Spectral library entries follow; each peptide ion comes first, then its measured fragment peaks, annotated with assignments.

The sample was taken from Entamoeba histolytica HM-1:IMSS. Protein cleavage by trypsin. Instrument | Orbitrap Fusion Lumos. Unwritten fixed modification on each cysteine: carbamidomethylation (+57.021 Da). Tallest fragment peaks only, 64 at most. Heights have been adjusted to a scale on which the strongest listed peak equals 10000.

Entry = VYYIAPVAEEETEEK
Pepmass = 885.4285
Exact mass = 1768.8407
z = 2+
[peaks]
169.133 (584) int. PV-CO
172.072 (233)
174.160 (239)
185.128 (266) int. IA
187.072 (263)
197.129 (421) int. PV
235.144 (3640) a2
244.213 (250)
249.160 (1710) int. YI-CO
263.139 (6147) b2
268.166 (444) int. APV
276.155 (283) y2
277.155 (1295) int. YI
284.197 (439)
289.155 (297)
293.113 (402)
299.139 (622) int. YY-CO
327.134 (1142) int. YY
334.176 (881)
348.192 (929) int. YIA
358.136 (236)
381.181 (739)
397.208 (337) int. PVAE
412.183 (282)
419.265 (279)
426.202 (4336) b3
440.217 (989) int. YYI
447.261 (461)
452.218 (413)
457.211 (216)
469.245 (302)
497.239 (424)
506.246 (742) y4
511.254 (842) int. YYIA
511.293 (405) a4
526.251 (566) int. PVAEE
539.289 (354) b4
565.302 (236)
580.769 (917) y10^2
582.330 (270)
616.287 (243) y11^2
635.288 (666) y5
655.293 (645) int. PVAEEE
726.328 (353)
738.330 (322)
743.366 (710)
756.340 (399)
764.329 (790) y6
867.365 (287)
893.374 (804) y7
964.409 (1799) y8
1014.422 (547)
1063.478 (571) y9
1142.519 (704) y10-H2O
1145.569 (260)
1160.530 (10000) y10
1213.559 (296) y11-H2O
1231.568 (4417) y11
1247.575 (301)
1248.579 (379)
1311.561 (215)
1312.576 (464)
1344.652 (1433) y12
1507.715 (931) y13
//
Reliability: 0.99

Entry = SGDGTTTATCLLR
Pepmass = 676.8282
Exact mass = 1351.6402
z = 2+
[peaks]
145.061 (2637) b2
147.113 (512)
159.076 (540) int. GT
171.077 (381)
173.056 (557) int. GD
175.119 (2576) y1
183.076 (819)
185.092 (767)
188.103 (436)
201.087 (843)
224.104 (336)
228.098 (826)
230.077 (485) int. GDG
231.098 (635)
241.082 (428)
242.077 (559) b3-H2O
242.113 (414)
244.213 (1781)
256.093 (619)
259.093 (426)
260.088 (2030) b3
272.088 (370)
288.203 (896) y2
295.104 (370)
299.099 (374) b4-H2O
300.203 (723)
312.119 (591)
313.115 (381)
317.109 (735) b4
354.139 (366)
355.126 (418)
357.140 (382)
372.151 (486)
382.136 (811)
400.147 (1774) b5-H2O
401.287 (579) y3
418.157 (530) b5
450.242 (360)
483.184 (916)
500.766 (681)
501.194 (695) b6-H2O
529.277 (604)
561.317 (1537) y4
566.217 (359)
584.231 (606)
613.367 (1803)
634.380 (350)
649.810 (424)
658.817 (751)
662.365 (4038) y5
733.402 (6846) y6
748.421 (704)
816.443 (458) y7-H2O
834.450 (8193) y7
891.473 (508)
895.491 (764)
899.479 (632)
917.484 (482) y8-H2O
935.497 (10000) y8
1024.532 (424)
1036.545 (2157) y9
1075.551 (436) y10-H2O
1093.566 (2284) y10
1208.597 (510) y11
//
Reliability: 0.99